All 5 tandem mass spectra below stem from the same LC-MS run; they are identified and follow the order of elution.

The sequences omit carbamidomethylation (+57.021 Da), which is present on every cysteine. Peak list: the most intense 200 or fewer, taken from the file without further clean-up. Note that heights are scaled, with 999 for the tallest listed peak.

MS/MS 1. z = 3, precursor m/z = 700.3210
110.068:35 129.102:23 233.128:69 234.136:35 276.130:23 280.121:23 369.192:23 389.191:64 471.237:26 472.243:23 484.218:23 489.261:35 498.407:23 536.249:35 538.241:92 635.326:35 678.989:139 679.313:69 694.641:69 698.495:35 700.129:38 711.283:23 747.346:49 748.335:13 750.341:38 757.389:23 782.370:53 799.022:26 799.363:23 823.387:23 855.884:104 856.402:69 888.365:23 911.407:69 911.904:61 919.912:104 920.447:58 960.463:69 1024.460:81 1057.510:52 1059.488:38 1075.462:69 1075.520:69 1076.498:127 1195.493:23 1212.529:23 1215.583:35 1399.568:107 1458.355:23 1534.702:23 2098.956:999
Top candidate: M(ox)LQFVDHHPPNSNACSTK (0.90)
Precursor mass error: +2.4 ppm
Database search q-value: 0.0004
Precursor neutral mass: 2097.941 Da
Order not shown by the fragments: M1-L2, P9-K18
Peak identities: 110.068: Imm-H; 129.102: y1-18; 233.128: a2; 389.191: b3; 536.249: b4; 538.241: y10^2; 635.326: b5; 694.641: prec-17^3; 750.341: b6; 855.884: y15^2; 911.407: y16-17^2; 911.904: y16-17^2 13C; 919.912: y16^2; 960.463: b8-64; 1024.460: b8; 1057.510: b9-64; 1075.462: y10; 1195.493: y11-17; 1212.529: y11

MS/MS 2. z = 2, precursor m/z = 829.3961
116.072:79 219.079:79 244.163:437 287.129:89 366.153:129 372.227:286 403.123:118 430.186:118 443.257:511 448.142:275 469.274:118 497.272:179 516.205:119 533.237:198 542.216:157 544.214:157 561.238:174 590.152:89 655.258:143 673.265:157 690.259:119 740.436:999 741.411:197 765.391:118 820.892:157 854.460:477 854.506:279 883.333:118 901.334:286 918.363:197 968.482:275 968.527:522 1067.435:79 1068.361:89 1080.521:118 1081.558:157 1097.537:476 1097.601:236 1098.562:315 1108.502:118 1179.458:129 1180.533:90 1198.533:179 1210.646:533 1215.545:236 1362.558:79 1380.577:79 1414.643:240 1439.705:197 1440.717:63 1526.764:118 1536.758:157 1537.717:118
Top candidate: MSDNLENNPSIAGAPK (0.99)
Precursor mass error: -0.1 ppm
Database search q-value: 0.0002
Precursor neutral mass: 1656.778 Da
Order not shown by the fragments: D3-N4, P9-I11, G13-A14, P15-K16
Peak identities: 219.079: b2; 244.163: y2; 372.227: y4; 443.257: y5; 448.142: b4; 497.272: int(PSIAGA); 533.237: a5; 544.214: b5-17; 561.238: b5; 740.436: y8; 820.892: prec-17^2; 854.460: y9; 901.334: b8-17; 918.363: b8; 968.527: y10; 1080.521: y11-17; 1097.537: y11; 1210.646: y12; 1215.545: b11; 1414.643: b14; 1439.705: y14; 1440.717: y14 13C; 1526.764: y15

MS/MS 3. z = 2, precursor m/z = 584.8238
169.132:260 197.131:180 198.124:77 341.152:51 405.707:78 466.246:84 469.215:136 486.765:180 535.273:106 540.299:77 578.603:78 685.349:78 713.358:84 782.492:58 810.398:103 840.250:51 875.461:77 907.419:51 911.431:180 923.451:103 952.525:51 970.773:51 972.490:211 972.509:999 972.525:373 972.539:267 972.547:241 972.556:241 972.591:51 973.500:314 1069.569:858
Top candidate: VPPENQMILK (0.90)
Precursor mass error: +0.7 ppm
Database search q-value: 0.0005
Precursor neutral mass: 1167.633 Da
Order not shown by the fragments: E4-K10
Peak identities: 169.132: a2; 197.131: b2; 486.765: y8^2; 875.461: y7; 972.525: y8; 1069.569: y9

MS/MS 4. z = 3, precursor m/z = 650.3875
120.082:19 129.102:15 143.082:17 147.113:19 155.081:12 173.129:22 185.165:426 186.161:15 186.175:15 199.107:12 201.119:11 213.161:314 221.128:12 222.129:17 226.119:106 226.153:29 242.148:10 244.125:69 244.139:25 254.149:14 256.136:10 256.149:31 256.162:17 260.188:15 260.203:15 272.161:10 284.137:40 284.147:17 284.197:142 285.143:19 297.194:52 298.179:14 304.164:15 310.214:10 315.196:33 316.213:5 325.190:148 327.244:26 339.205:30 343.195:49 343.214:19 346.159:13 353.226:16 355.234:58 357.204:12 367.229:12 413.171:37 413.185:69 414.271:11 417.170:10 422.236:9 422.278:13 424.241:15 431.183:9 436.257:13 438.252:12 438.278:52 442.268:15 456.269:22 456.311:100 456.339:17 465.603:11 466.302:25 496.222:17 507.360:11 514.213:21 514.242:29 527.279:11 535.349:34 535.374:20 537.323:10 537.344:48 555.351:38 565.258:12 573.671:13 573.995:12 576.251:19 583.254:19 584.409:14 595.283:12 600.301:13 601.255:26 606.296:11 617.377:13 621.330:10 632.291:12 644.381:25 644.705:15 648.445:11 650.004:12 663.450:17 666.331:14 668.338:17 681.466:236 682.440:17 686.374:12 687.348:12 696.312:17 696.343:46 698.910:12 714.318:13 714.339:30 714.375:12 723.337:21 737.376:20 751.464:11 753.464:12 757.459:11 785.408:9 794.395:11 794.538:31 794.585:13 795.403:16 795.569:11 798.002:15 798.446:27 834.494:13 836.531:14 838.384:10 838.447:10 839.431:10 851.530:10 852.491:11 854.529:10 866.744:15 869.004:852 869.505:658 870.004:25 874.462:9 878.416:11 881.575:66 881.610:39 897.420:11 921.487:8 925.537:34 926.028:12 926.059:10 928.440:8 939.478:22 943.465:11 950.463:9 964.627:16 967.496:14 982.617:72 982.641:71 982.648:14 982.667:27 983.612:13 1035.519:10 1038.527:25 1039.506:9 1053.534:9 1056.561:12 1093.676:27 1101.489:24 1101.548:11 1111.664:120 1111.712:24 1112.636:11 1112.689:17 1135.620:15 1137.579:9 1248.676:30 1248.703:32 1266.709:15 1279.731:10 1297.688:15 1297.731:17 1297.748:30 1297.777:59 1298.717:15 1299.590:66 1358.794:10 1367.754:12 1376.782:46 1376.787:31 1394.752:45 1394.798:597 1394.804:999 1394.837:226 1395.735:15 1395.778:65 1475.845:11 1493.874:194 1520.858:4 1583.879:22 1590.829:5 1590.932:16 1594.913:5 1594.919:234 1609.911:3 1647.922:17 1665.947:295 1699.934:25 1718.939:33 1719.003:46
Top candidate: VIAATVPWETSLPKPVLK (0.99)
Precursor mass error: +0.5 ppm
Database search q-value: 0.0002
Precursor neutral mass: 1948.141 Da
Order not shown by the fragments: P15-L17
Peak identities: 129.102: y1-18; 143.082: int(AA); 147.113: y1; 185.165: a2; 213.161: b2; 226.153: int(PK); 254.149: int(ATV-18); 272.161: int(ATV); 284.137: int(PW); 284.197: b3; 310.214: int(PVL); 343.195: int(AATV); 355.234: b4; 422.278: int(PKPV); 438.278: b5-18; 456.311: y4; 537.344: b6-18; 555.351: b6; 584.409: y5; 644.381: prec-18^3; 644.705: prec-17^3; 681.466: y6; 794.538: y7; 869.004: y16^2; 869.505: y16^2 13C; 870.004: y16^2 13C2; 881.575: y8; 925.537: y17^2; 964.627: y9-18; 982.641: y9; 1093.676: y10-18; 1111.664: y10; 1137.579: b11-18; 1279.731: y11-18; 1297.748: y11; 1376.787: y12-18; 1394.804: y12; 1475.845: b14-18; 1493.874: y13; 1594.919: y14; 1647.922: y15-18; 1665.947: y15; 1719.003: y16-18

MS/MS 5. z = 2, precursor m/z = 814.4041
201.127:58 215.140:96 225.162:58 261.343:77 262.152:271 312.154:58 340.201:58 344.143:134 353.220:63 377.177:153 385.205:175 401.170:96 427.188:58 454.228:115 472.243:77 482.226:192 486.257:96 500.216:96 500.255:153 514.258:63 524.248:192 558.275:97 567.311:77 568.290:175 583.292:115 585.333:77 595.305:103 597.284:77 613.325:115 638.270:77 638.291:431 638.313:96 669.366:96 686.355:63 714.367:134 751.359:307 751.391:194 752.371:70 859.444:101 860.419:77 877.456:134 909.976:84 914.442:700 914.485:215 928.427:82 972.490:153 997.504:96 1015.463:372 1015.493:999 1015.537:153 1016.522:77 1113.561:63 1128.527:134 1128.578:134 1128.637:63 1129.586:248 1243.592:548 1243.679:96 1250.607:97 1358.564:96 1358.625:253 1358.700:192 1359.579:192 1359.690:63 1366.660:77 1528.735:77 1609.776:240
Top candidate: VGLDDLTYINFDSR (0.99)
Precursor mass error: +2.9 ppm
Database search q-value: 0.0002
Precursor neutral mass: 1626.794 Da
Order not shown by the fragments: G2-L3, S13-R14
Peak identities: 215.140: int(LT); 262.152: y2; 377.177: y3; 385.205: b4; 401.170: int(GLDD); 482.226: b5-18; 524.248: y4; 595.305: b6-18; 613.325: b6; 638.291: y5; 714.367: b7; 751.359: y6; 914.442: y7; 972.490: b9-18; 1015.493: y8; 1128.578: y9; 1243.592: y10; 1358.625: y11; 1366.660: b12; 1528.735: y13

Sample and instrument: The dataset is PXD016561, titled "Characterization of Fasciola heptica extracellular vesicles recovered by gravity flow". Material from Fasciola hepatica was analysed. Experimental condition: material: extracellular vesicles from excretory-secretory products; time: adult stage, 5 h culture; extract: gravity flow dialysis isolation. Protein cleavage by trypsin.